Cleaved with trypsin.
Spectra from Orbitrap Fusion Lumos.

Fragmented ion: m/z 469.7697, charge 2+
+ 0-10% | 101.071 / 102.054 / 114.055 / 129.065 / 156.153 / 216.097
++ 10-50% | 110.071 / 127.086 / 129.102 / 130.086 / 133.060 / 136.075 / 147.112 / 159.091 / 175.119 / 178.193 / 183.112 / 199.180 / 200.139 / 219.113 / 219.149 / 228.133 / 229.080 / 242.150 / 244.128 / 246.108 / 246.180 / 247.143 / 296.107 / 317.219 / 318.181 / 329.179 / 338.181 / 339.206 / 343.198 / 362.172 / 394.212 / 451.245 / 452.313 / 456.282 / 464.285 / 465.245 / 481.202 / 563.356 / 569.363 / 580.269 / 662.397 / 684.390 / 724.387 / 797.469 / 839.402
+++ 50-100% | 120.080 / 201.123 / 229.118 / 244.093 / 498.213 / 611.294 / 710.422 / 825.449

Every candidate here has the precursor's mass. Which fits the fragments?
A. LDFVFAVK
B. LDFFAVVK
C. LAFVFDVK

Selected: A, LDFVFAVK. Counting the matched b and y ions gives 8 for A, 6 for B and 3 for C.

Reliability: 0.99
Identified fragments:
120.08	imm. F
129.10	y1-18
130.09	y1-17
147.11	y1
201.12	a2
229.12	b2
246.18	y2
317.22	y3
318.18	internal-VFA
362.17	internal-DFV
394.21	internal-FVF
464.29	y4
563.36	y5
710.42	y6
825.45	y7